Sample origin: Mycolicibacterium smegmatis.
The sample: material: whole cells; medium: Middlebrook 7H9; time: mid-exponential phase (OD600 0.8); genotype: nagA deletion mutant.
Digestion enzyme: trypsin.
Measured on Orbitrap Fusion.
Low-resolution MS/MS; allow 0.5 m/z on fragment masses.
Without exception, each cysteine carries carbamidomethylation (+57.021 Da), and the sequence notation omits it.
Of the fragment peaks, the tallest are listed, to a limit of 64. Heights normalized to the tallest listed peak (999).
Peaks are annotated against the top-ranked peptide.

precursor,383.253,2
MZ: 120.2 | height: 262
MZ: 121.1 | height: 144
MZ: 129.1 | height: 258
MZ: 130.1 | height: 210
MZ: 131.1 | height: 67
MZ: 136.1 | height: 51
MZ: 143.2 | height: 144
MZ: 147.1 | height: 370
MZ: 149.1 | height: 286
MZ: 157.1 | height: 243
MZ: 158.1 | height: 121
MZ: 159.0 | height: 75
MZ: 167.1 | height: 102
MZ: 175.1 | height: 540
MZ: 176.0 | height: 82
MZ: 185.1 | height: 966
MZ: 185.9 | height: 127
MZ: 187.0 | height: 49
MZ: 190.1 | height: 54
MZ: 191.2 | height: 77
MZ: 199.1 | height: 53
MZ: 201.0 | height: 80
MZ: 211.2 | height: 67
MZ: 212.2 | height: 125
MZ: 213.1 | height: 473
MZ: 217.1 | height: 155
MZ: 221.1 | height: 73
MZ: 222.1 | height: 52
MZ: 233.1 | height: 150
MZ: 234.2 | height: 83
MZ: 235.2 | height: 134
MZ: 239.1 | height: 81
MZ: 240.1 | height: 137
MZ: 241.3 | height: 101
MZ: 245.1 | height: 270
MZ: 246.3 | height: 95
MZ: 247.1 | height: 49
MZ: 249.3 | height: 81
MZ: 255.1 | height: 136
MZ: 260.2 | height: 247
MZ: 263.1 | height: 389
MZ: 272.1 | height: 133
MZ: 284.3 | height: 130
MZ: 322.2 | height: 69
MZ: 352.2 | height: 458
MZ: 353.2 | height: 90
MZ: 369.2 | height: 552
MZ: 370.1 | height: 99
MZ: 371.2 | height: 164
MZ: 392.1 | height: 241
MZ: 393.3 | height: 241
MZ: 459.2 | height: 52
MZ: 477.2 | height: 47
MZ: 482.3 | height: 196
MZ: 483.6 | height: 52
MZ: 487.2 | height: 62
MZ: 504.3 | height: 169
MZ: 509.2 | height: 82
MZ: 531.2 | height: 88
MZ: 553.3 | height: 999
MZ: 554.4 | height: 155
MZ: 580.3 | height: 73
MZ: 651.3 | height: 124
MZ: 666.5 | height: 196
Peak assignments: y1 +R at 175.1, y2 +P at 272.1, y3 +P at 369.2, y4 +L at 482.3, y5 +A at 553.3, y6 +L at 666.5, b2 +VL at 213.1, b3 +A at 284.3, y1-H2O at 157.1, y2-NH3 at 255.1, y3-NH3 at 352.2, a2 at 185.1, y3-NH3 M+1 at 353.2, y3 M+1 at 370.1, y5 M+1 at 554.4
Best hit: VLALPPR, confident, 99%
PTMs: none; Explained intensity: 46%; Cleavages seen: 6 of 6; Source protein: Uncharacterized protein (MSMEI_1229, I7F7Z3); Position in protein: 54-60; Observed mass: 764.491 Da